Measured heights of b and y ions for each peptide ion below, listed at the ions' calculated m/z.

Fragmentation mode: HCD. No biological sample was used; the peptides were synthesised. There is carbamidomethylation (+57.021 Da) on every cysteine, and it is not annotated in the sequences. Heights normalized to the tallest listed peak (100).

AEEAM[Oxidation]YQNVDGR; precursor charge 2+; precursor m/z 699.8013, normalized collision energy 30
201.087:72 [b2] 232.140:47 [y2] 330.130:32 [b3] 347.167:41 [y3] 401.167:19 [b4] 446.236:18 [y4]
499.722:17 [y8++] 535.240:8 [y9++] 548.202:13 [b5] 560.279:51 [y5] 664.283:7 [y11++] 688.337:55 [y6]
711.265:8 [b6] 851.401:100 [y7] 998.436:41 [y8] 1069.473:36 [y9] 1198.516:16 [y10]

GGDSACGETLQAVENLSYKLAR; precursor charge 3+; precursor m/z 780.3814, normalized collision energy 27
115.050:5 [b2] 175.119:5 [y1] 230.077:14 [b3] 246.156:4 [y2] 317.109:17 [b4] 359.240:6 [y3]
369.219:2 [y6++] 388.146:26 [b5] 482.782:2 [y8++] 487.335:4 [y4] 547.304:7 [y9++] 548.177:8 [b6]
596.838:5 [y10++] 632.356:9 [y11++] 650.398:4 [y5] 696.386:16 [y12++] 734.241:2 [b8] 737.430:11 [y6]
752.928:16 [y13++] 803.452:32 [y14++] 850.515:3 [y7] 867.973:16 [y15++] 896.484:92 [y16++] 976.499:100 [y17++]
1012.018:30 [y18++] 1055.533:9 [y19++] 1093.600:14 [y9] 1113.047:3 [y20++] 1192.668:7 [y10] 1263.706:9 [y11]
1391.764:5 [y12]

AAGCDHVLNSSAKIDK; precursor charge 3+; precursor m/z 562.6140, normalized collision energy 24
143.081:19 [b2] 147.113:7 [y1] 200.103:2 [b3] 262.140:2 [y2] 331.198:1 [y6++] 356.148:1 [b7++]
360.134:1 [b4] 374.714:3 [y7++] 375.224:2 [y3] 412.690:3 [b8++] 431.735:3 [y8++] 469.711:2 [b9++]
488.277:3 [y9++] 503.319:2 [y4] 513.227:3 [b10++] 537.811:3 [y10++] 556.743:2 [b11++] 574.356:4 [y5]
606.341:7 [y11++] 661.388:4 [y6] 663.854:8 [y12++] 711.288:3 [b7] 712.851:7 [b14++] 743.870:12 [y13++]
748.420:4 [y7] 770.365:15 [b15++] 772.380:100 [y14++] 807.899:18 [y15++] 824.372:4 [b8] 862.463:5 [y8]
938.415:3 [b9] 975.547:3 [y9]

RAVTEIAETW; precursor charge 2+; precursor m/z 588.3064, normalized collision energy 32
205.097:54 [y1] 228.146:1 [b2] 279.156:1 [b5++] 306.145:58 [y2] 327.214:3 [b3] 335.698:4 [b6++]
371.216:6 [b7++] 428.262:2 [b4] 435.187:1 [y3] 435.738:1 [b8++] 486.261:4 [b9++] 506.225:1 [y4]
557.304:35 [b5] 670.388:43 [b6] 741.425:54 [b7] 870.468:100 [b8] 971.516:43 [b9]

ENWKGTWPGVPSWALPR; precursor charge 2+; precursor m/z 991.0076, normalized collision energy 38
175.119:25 [y1] 244.093:46 [b2] 272.172:27 [y2] 385.256:9 [y3] 430.172:8 [b3] 456.293:7 [y4]
615.289:7 [b5] 826.457:45 [y7] 982.547:13 [y9] 1079.600:100 [y10] 1265.679:29 [y11] 1366.727:10 [y12]
1423.748:42 [y13]